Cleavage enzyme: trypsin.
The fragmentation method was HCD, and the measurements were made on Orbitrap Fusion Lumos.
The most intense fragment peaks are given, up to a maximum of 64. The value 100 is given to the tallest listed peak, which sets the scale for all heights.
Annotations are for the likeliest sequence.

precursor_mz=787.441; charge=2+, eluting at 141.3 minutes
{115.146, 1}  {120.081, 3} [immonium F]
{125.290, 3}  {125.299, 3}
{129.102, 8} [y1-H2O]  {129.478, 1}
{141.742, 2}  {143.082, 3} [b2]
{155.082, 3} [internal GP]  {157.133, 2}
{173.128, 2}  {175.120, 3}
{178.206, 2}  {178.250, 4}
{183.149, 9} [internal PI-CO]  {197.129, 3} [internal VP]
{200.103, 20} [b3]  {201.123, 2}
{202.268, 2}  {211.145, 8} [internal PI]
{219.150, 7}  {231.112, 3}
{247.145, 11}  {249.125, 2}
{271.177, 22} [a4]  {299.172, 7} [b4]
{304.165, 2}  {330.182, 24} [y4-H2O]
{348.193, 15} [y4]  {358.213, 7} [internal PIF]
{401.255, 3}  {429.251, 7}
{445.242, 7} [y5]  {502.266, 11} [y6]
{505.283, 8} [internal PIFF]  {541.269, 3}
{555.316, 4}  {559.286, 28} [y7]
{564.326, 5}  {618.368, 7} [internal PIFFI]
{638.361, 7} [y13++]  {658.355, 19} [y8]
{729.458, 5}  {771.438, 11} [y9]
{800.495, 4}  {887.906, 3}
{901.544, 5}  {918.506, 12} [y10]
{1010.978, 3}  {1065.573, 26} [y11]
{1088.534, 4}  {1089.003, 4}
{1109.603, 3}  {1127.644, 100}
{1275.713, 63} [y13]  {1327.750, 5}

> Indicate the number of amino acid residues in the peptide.
Residue count: 17.

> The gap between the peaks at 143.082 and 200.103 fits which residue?
The spacing of 57.021 matches glycine (G), whose residue mass is 57.021.

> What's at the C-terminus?
K, that is, lysine.

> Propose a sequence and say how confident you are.
AAGVPIFFIVGGPGSGK
Conf.: 99%

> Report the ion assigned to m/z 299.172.
m/z 299.172 represents b4, namely the first 4 residues (AAGV), charge 1+.